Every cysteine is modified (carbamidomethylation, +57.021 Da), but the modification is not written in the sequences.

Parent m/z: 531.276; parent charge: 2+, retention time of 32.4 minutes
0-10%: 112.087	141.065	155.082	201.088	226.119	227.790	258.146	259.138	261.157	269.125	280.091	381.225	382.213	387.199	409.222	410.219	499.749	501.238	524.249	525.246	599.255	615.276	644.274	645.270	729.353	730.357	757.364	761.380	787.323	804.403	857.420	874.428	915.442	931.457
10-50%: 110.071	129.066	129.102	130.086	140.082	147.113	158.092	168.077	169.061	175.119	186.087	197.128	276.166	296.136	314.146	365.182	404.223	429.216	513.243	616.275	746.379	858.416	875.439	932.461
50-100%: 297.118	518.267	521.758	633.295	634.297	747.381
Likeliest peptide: KEELETANK (0.90)
Modified residues: none; Intensity explained: 8%; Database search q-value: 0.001; Taxon: Mus musculus
Peak labels:
  129.10 y1-H2O
  130.09 y1-NH3
  147.11 y1
  258.15 b2
  261.16 y2
  730.36 b6
  804.40 y7
  915.44 b8

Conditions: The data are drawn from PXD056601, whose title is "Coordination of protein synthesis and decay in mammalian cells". Sample source (organism): Mus musculus. Cleaved with trypsin. Fragment spectra were generated by HCD and measured on Orbitrap Exploris 480.